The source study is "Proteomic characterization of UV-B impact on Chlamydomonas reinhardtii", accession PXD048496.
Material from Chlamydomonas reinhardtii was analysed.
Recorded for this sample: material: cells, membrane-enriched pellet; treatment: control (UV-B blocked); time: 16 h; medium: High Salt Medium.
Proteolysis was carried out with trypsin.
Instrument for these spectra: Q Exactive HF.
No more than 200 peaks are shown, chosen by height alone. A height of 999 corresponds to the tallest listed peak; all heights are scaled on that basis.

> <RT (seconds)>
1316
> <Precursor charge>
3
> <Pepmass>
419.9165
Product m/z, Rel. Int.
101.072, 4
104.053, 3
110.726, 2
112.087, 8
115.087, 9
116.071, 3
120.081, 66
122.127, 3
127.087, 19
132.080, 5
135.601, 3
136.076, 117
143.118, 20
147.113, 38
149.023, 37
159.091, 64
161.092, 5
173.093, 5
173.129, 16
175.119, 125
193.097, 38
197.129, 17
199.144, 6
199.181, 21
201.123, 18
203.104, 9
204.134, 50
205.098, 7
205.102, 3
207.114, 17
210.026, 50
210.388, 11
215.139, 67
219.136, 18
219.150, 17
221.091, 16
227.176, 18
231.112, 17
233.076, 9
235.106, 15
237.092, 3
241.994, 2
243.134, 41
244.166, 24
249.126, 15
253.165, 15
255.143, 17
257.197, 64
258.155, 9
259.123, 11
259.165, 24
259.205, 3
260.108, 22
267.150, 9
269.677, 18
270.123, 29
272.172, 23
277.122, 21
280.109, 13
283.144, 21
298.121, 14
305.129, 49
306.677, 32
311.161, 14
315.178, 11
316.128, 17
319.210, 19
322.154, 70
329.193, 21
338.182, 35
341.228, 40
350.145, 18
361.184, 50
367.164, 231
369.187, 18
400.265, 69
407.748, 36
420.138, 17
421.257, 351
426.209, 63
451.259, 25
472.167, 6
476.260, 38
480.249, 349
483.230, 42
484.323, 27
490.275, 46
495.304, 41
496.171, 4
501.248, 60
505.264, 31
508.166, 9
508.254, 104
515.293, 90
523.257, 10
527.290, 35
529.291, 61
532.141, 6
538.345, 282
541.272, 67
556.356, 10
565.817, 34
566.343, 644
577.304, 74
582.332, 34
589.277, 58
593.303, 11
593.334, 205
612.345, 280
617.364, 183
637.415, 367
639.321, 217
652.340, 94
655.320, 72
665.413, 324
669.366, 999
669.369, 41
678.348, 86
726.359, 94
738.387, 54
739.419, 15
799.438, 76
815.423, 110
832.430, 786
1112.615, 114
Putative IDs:
- ALRPGAVILM[Dioxidation]GK - very likely
Mods: dioxidation on M10 | Calculated mass: 1256.7275 Da | Backbone bonds with an ion: 8 of 11 | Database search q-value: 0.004 | Organism: Chlamydomonas reinhardtii | Measured neutral mass: 1256.728 Da
Labelled peaks: 147.113 (y1); 204.134 (y2); 367.164 (y3); 480.249 (y4); 593.334 (y5); 341.228 (b3); 495.304 (b5); 566.343 (b6); 665.413 (b7); 538.345 (a6); 637.415 (a7); 104.053 (imm. M); 112.087 (imm. R-17)